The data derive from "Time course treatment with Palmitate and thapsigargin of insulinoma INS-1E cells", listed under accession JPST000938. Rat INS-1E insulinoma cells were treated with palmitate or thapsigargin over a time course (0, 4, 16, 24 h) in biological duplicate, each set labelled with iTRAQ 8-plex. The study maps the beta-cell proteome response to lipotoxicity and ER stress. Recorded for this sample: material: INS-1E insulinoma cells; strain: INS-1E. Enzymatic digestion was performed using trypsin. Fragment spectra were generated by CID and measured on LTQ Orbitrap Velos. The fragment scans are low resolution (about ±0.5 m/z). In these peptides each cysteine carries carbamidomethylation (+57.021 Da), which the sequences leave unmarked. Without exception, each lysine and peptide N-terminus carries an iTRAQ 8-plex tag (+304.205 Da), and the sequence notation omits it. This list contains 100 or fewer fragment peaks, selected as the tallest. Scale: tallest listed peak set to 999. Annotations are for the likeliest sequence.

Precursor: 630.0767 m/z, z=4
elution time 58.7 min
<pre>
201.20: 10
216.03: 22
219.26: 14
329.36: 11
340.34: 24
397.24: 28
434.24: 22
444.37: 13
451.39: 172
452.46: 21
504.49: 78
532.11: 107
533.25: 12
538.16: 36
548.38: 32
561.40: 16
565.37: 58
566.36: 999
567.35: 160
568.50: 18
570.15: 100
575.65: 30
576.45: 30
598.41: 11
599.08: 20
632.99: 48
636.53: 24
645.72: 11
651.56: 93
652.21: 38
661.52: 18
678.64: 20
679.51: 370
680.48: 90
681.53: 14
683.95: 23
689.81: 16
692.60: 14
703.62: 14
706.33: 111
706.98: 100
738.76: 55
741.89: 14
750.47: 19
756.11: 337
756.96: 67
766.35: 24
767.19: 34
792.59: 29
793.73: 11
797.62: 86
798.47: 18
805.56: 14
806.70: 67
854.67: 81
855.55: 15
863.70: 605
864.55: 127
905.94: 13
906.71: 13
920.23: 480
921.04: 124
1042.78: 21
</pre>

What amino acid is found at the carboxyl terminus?
The residue is lysine (K).

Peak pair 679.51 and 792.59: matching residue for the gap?
The gap is 113.08, which matches leucine or isoleucine (L/I), residue mass 113.08.

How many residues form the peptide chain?
Length: 16 residues.

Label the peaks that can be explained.
  566.36 y2
  863.70 b12++
  920.23 b13++
  679.51 y3
  756.11 b10++
  451.39 y1
  567.35 y2 iso1
  706.33 b9++
  680.48 y3 iso1
  797.62 b11-H2O++
  854.67 b12-H2O++
  504.49 y6++
  806.70 b11++
  632.99 b8++
  548.38 y2-H2O
  792.59 y4
  340.34 y3++
  434.24 b1
  452.46 y1 iso1
  1042.78 y15++
  793.73 y4 iso1

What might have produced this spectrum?
EVGCHFDDFVTNLIDK (0.99)

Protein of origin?
Sterol O-acyltransferase 1 (Soat1, O70536, Rattus norvegicus), residues 63 to 78.